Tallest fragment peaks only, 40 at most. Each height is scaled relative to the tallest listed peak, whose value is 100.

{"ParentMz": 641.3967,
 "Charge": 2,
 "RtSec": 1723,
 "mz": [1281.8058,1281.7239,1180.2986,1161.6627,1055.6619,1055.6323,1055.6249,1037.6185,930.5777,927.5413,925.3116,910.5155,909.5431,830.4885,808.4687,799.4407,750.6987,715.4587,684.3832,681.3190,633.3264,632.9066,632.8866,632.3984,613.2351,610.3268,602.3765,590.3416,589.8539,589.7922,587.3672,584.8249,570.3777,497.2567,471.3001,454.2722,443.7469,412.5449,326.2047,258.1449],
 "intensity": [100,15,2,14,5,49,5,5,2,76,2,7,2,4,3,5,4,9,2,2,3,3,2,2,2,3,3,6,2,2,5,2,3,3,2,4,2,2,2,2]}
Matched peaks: y6 at 715.4587, y7 at 830.4885, y8 at 927.5413, y9 at 1055.6249, y2-18 at 258.1449, y8-17 at 910.5155, y9-18 at 1037.6185, prec-18^2+ at 632.3984, prec-17^2+ at 632.8866
Ranking:
1) LIKPDLGRIEK, 90%
Molecular formula: C58H104N16O16
Backbone bonds with an ion: 4 of 10
Order not fixed by the main ion series: L6-K11

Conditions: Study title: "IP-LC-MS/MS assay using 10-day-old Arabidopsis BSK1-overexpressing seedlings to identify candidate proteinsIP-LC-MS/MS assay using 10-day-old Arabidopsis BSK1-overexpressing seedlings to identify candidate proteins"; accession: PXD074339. Species: Arabidopsis thaliana. For digestion, trypsin was used. MS/MS on timsTOF Pro, fragmentation by CID.